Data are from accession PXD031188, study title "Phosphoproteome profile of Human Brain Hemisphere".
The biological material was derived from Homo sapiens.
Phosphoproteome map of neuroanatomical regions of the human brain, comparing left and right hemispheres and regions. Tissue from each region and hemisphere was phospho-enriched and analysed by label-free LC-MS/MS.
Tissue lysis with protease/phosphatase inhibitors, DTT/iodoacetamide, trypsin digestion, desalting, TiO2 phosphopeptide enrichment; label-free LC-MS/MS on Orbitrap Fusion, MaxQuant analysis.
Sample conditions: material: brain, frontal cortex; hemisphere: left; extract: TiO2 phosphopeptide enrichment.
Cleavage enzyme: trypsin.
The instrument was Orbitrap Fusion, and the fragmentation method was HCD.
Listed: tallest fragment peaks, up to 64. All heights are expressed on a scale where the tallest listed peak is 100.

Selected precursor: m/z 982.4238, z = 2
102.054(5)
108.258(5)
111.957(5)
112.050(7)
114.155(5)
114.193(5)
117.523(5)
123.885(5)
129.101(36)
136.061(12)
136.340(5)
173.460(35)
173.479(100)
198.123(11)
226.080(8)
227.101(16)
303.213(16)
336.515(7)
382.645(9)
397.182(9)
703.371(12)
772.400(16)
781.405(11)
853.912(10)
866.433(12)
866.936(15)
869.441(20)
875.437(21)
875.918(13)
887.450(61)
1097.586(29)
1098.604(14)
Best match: TS(ph)SKESS(ph)PIPSPTSDRK (very low) / TSS(ph)KESS(ph)PIPSPTSDRK (very low) / TSSKES(ph)S(ph)PIPSPTSDRK (very low) / T(ph)SSKESS(ph)PIPSPTSDRK (very low)
The site of the modification is ambiguous.
Measured neutral mass: 1962.833 Da
Matched peaks (top candidate):
- 887.45: y8
- 129.10: y1-H2O
- 1097.59: y10
- 869.44: y8-H2O
- 772.40: y7-H2O
- 303.21: y2
- 703.37: y6
- 102.05: Imm-E